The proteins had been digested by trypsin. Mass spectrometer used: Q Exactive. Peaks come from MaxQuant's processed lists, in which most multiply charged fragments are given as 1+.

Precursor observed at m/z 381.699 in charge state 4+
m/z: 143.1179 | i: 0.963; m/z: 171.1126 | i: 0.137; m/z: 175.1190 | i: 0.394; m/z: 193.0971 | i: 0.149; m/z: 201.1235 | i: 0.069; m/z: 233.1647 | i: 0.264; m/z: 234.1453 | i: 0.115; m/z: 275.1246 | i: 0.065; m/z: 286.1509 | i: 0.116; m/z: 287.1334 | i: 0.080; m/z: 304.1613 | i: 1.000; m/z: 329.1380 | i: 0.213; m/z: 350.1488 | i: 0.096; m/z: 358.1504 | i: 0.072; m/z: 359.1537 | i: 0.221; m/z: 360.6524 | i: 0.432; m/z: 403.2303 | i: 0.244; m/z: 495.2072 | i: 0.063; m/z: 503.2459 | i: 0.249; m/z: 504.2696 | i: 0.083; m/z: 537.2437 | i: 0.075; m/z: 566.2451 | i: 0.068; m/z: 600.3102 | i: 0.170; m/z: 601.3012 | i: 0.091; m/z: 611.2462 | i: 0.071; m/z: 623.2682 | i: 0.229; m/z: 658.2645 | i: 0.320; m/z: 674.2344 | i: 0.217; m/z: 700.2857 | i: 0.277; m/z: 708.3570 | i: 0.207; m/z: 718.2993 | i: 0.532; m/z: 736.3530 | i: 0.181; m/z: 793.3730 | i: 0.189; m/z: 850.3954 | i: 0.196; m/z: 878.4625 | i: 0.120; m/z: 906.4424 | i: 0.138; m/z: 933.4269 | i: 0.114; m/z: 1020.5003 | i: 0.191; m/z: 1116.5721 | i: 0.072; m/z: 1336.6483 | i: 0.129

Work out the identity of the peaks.
mz,ion
143.1179,a2
171.1126,b2
175.1190,y1
201.1235,int(TV)
275.1246,int(HH)
286.1509,y2-H2O
287.1334,y2-NH3
304.1613,y2
358.1504,int(GYH)
403.2303,y3
495.2072,int(GYHH)
600.3102,y5-H2O
708.3570,a7
736.3530,b7
793.3730,b8
1020.5003,b10
1336.6483,y12-NH3

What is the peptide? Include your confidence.
GIGYHHAGLNTVER
Reliability: 99%